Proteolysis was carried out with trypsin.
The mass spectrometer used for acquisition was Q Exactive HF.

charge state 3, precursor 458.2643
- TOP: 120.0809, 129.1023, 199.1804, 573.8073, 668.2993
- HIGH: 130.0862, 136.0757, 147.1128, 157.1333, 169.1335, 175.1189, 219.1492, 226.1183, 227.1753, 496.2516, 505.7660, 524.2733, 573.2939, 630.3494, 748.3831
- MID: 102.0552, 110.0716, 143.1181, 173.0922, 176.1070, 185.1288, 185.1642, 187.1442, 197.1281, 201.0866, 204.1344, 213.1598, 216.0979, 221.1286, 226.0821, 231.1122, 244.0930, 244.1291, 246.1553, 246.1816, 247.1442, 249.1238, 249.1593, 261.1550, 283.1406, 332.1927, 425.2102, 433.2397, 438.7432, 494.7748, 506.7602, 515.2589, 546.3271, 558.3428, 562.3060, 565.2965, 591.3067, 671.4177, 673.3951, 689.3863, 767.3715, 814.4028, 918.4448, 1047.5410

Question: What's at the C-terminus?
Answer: Lysine (K)

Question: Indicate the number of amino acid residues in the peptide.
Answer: Its length is 13 residues.

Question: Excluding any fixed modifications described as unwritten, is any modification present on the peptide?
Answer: No, none.

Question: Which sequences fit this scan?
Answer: LLVGNKSDLTANK - confident, 99%

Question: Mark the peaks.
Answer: 199.1804 (a2) | 129.1023 (y1-H2O) | 573.8073 (y11^2+) | 147.1128 (y1) | 227.1753 (b2) | 524.2733 (y10^2+) | 748.3831 (y7) | 630.3494 (y12^2+) | 130.0862 (y1-NH3) | 261.1550 (y2) | 332.1927 (y3) | 565.2965 (y11-NH3^2+) | 244.1291 (y2-NH3) | 433.2397 (y4) | 546.3271 (y5) | 438.7432 (y8^2+) | 1047.5410 (y10)

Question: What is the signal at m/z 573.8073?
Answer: What appears at m/z 573.8073 is y11^2+, namely the last 11 residues (VGNKSDLTANK), charge 2+.

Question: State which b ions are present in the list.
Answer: b2.

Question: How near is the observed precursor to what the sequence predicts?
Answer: From the calculated m/z, 458.2647, an error of -0.8 ppm follows.

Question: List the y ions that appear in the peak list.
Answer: y1, y2, y3, y4, y5, y7, y8, y10, y11 and y12.